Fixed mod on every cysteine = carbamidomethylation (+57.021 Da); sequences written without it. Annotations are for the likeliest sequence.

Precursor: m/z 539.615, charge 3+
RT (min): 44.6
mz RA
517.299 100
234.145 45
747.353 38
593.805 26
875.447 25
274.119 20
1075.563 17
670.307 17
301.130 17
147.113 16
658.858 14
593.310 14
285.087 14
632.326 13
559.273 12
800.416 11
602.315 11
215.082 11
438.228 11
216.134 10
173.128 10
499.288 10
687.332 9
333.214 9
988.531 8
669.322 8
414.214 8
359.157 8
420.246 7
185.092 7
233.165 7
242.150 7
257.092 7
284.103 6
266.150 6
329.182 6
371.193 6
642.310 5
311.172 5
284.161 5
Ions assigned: no ion series assigned
Best candidate: unidentified
Observed mass: 1615.823 Da

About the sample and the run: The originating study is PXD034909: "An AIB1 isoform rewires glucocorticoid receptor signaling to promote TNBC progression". Species: Homo sapiens. The sample: strain: HEK-293T; material: cells; genotype: transient overexpression of murine AIB1 exon 5 skipped isoform (AIB1∆5); time: 24 h after transfection; treatment: pull-down with anti-AIB1 antibody; extract: AIB1 immunoprecipitate. For digestion, trypsin was used. Peptides were fragmented with HCD and the spectra were recorded on Orbitrap Fusion Lumos.